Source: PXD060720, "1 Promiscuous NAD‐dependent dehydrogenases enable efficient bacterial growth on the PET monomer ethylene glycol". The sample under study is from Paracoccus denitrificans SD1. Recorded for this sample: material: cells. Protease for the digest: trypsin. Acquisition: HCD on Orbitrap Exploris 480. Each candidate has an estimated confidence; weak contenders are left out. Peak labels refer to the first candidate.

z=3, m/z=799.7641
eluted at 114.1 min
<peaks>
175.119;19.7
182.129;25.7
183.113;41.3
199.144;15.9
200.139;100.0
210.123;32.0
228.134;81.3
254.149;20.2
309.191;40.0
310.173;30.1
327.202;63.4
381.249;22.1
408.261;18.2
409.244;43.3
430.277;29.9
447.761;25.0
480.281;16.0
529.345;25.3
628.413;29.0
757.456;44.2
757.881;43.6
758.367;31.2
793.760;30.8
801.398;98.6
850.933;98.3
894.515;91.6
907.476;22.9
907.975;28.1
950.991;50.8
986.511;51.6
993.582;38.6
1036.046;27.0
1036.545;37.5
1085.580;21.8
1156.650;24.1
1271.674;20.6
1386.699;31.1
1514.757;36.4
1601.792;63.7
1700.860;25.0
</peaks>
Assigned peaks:
200.139: a(2)
801.398: y(15)^2
850.933: y(16)^2
894.515: y(8)
228.134: b(2)
1601.792: y(15)
327.202: b(3)
986.511: y(19)^2
950.991: y(18)^2
757.456: y(7)
757.881: y(14)^2
409.244: b(4)-17
309.191: b(3)-18
993.582: y(9)
1036.545: y(20)^2 13C
1514.757: y(14)
210.123: b(2)-18
1386.699: y(12)
793.760: precursor-18^3
310.173: b(3)-17
430.277: y(4)
628.413: y(6)
907.975: y(17)^2 13C
1036.046: y(20)^2
529.345: y(5)
447.761: y(8)^2
1700.860: y(16)
1156.650: y(10)
907.476: y(17)^2
1085.580: y(21)^2
1271.674: y(11)
175.119: y(1)
408.261: b(4)-18
480.281: b(5)-17
199.144: internal-VV
ID: QVVVASIVSGADDYVHEVVAALR
Confidence: 99%
Modifications: none; Monoisotopic mass: 2396.2700 Da; Precursor error: +0.2 ppm; Matched intensity: 91%; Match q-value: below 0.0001; Organism: Paracoccus denitrificans; Observed mass: 2396.270 Da